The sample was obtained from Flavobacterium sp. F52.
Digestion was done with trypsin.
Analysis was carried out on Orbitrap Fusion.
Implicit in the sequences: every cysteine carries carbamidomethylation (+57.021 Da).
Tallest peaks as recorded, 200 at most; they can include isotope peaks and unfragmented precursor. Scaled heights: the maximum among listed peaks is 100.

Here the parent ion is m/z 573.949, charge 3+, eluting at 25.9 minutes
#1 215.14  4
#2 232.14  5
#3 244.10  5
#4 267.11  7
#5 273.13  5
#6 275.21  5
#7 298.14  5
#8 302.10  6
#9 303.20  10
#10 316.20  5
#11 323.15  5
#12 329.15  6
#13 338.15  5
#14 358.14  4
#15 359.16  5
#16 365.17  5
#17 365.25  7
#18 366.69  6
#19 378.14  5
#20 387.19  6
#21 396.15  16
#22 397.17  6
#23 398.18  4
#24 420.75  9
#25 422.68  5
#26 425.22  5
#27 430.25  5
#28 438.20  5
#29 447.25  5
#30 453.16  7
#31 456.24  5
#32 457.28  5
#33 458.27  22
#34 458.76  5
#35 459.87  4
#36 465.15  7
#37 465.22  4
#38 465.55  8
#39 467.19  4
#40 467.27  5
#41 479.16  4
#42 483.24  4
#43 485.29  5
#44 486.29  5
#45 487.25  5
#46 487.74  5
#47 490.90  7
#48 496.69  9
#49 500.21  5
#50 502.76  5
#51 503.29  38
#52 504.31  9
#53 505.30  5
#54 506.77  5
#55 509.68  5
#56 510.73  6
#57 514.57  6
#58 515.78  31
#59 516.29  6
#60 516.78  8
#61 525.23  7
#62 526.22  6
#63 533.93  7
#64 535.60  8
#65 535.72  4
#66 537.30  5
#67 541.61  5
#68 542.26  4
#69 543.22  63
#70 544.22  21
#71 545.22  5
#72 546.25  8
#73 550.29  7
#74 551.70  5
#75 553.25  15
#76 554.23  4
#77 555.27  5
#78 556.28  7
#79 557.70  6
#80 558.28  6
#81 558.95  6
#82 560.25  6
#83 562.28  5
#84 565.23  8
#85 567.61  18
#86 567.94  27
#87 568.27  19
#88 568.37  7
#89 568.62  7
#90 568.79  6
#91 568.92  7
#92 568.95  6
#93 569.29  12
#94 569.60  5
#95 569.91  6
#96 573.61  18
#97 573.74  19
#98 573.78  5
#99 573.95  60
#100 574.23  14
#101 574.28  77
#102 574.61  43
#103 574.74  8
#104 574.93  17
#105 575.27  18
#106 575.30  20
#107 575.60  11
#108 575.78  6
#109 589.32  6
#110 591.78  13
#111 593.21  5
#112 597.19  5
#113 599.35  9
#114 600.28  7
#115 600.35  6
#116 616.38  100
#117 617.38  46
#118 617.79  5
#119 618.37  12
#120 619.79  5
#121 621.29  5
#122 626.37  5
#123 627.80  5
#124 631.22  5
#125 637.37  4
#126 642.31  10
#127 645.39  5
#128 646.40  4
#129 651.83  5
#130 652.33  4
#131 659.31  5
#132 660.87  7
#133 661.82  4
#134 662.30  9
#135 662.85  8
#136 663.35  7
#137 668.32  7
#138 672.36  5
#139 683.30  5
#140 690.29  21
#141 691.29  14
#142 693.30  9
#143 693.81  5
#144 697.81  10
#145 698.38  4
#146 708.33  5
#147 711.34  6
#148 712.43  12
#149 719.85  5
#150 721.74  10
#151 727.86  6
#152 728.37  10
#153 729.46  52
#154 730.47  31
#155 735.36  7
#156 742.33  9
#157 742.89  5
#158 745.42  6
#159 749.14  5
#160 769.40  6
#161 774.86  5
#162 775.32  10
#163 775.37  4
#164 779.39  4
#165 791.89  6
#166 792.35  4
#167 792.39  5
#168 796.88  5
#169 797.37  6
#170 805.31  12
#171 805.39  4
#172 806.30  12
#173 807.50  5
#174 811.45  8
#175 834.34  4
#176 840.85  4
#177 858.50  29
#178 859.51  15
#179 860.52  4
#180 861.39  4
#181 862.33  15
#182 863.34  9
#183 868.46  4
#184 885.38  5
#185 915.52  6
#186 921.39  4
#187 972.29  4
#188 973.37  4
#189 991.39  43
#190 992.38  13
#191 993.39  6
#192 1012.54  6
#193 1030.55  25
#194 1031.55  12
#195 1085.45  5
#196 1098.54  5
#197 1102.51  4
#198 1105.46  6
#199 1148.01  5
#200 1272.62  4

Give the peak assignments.
616.38 y5 | 574.28 precursor+++ isotope | 543.22 b4 | 573.95 precursor+++ | 729.46 y6 | 617.38 y5 isotope | 574.61 precursor+++ 2nd isotope | 503.29 y4 | 730.47 y6 isotope | 515.78 y9++ | 858.50 y7 | 567.94 precursor-H2O+++ | 1030.55 y9 | 458.27 y8++ | 544.22 b4 isotope | 690.29 b5 | 568.27 precursor-H2O+++ isotope | 396.15 b3 | 859.51 y7 isotope | 862.33 b7 | 691.29 b5 isotope | 805.31 b6 | 1031.55 y9 isotope | 618.37 y5 2nd isotope | 712.43 y6-NH3 | 420.75 y7-H2O++ | 599.35 y5-NH3 | 863.34 b7 isotope | 662.85 y11++ | 663.35 y11++ isotope | 267.11 b2 | 791.89 y13++ | 915.52 y8 | 589.32 y10++ | 302.10 internal N[Deamidated]GE | 600.35 y5-NH3 isotope | 1012.54 y9-H2O | 378.14 b3-H2O | 275.21 y2 | 506.77 y9-H2O++ | 545.22 b4 2nd isotope | 792.39 y13++ isotope | 973.37 b8-H2O | 834.34 a7 | 467.19 internal FFN[Deamidated]G

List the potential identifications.
HEEFFN[Deamidated]GEILNNKK
Assignment confidence: high, 99%